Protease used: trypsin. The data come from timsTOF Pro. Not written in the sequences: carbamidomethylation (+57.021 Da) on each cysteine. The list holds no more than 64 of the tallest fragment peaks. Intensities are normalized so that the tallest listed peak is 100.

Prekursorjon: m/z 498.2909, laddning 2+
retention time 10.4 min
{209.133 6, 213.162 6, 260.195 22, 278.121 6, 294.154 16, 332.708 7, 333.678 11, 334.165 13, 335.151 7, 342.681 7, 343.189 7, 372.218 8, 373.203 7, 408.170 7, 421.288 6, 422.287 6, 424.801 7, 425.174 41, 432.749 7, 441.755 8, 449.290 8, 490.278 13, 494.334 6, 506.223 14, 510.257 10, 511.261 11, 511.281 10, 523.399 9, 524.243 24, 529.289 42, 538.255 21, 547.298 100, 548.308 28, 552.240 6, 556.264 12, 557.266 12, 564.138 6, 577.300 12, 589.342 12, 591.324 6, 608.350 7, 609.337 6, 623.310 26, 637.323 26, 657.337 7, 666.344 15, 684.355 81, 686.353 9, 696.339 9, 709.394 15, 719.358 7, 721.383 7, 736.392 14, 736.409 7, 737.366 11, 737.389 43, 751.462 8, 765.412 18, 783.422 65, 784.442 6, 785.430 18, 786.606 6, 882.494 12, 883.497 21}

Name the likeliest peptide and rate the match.
  IVVHGTELK (0.99)

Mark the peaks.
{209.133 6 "?", 213.162 6 "b2", 260.195 22 "y2", 278.121 6 "?", 294.154 16 "internal-VHG", 332.708 7 "?", 333.678 11 "y6-H2O(2+)", 334.165 13 "y6-NH3(2+)", 335.151 7 "?", 342.681 7 "y6(2+)", 343.189 7 "?", 372.218 8 "y3-NH3", 373.203 7 "?", 408.170 7 "?", 421.288 6 "a4", 422.287 6 "?", 424.801 7 "?", 425.174 41 "internal-HGTE", 432.749 7 "y8-H2O(2+)", 441.755 8 "y8(2+)", 449.290 8 "b4", 490.278 13 "y4", 494.334 6 "?", 506.223 14 "?", 510.257 10 "?", 511.261 11 "?", 511.281 10 "?", 523.399 9 "?", 524.243 24 "?", 529.289 42 "y5-H2O", 538.255 21 "?", 547.298 100 "y5", 548.308 28 "?", 552.240 6 "?", 556.264 12 "?", 557.266 12 "?", 564.138 6 "?", 577.300 12 "?", 589.342 12 "b6-H2O", 591.324 6 "?", 608.350 7 "?", 609.337 6 "?", 623.310 26 "?", 637.323 26 "?", 657.337 7 "?", 666.344 15 "y6-H2O", 684.355 81 "y6", 686.353 9 "?", 696.339 9 "?", 709.394 15 "?", 719.358 7 "?", 721.383 7 "?", 736.392 14 "b7", 736.409 7 "?", 737.366 11 "?", 737.389 43 "?", 751.462 8 "?", 765.412 18 "y7-H2O", 783.422 65 "y7", 784.442 6 "?", 785.430 18 "?", 786.606 6 "?", 882.494 12 "y8", 883.497 21 "?"}

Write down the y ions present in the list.
y2, y4, y5, y6, y7 and y8.